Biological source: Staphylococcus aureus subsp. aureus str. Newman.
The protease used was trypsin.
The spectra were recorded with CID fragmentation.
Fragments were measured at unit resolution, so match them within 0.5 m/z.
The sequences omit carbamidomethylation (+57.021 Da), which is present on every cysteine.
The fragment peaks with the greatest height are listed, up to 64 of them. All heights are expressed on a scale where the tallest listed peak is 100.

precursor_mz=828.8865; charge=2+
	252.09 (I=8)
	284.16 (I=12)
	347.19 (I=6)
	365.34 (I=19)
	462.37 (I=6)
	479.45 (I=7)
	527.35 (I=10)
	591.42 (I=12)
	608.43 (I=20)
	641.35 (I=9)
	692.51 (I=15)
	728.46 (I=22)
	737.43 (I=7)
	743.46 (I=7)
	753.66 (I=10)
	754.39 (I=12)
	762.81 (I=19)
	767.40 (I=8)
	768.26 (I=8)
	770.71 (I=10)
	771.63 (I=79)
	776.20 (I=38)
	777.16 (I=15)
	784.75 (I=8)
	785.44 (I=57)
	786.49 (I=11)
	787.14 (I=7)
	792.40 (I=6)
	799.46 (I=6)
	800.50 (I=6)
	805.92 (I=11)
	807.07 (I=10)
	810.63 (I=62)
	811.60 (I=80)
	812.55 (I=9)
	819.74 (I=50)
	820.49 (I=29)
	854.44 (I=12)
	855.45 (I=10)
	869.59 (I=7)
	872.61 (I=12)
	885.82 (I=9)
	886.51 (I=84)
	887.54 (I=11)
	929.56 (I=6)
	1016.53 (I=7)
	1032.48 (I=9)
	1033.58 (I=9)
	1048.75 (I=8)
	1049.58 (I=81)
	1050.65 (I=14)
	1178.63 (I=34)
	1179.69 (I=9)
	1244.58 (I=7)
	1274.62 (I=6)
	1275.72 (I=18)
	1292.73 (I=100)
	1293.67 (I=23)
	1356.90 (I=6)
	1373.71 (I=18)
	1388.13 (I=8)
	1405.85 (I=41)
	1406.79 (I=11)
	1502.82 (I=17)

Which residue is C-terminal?
Lysine, K.

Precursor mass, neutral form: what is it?
Subtract 1.00728 from the m/z and multiply the result by 2: 1655.758 Da.

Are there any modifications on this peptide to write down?
Yes; a heavy SILAC label on K2 and a heavy SILAC label on K14.

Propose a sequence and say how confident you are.
DK[+8.0142]INEYTGSNNEEK[+8.0142] - 0.99

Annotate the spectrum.
284.16 [y2] | 347.19 [b3-H2O] | 365.34 [b3] | 462.37 [b4-NH3] | 479.45 [b4] | 527.35 [y4] | 591.42 [b5-NH3] | 608.43 [b5] | 641.35 [y5] | 728.46 [y6] | 743.46 [a6] | 754.39 [b6-NH3] | 767.40 [y7-H2O] | 771.63 [y13²⁺ or b6] | 785.44 [y7] | 786.49 [y7 13C] | 819.74 [precursor-H2O²⁺] | 854.44 [b7-H2O] | 869.59 [y8-NH3] | 872.61 [b7] | 886.51 [y8] | 887.54 [y8 13C] | 929.56 [b8] | 1016.53 [b9] | 1032.48 [y9-NH3] | 1049.58 [y9] | 1050.65 [y9 13C] | 1178.63 [y10] | 1179.69 [y10 13C] | 1244.58 [b11] | 1274.62 [y11-H2O] | 1275.72 [y11-NH3] | 1292.73 [y11] | 1293.67 [y11 13C] | 1373.71 [b12] | 1405.85 [y12] | 1406.79 [y12 13C] | 1502.82 [b13]

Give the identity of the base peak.
The ion at m/z 1292.73 is y11, corresponding to the last 11 residues (NEYTGSNNEEK), charge 1+.

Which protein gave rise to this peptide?
Uncharacterized protein (NWMN_1526, A0A0H3KGW2), residues 27 to 40.

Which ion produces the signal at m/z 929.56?
m/z 929.56 is labelled b8, which refers to the first 8 residues (DKINEYTG), charge 1+.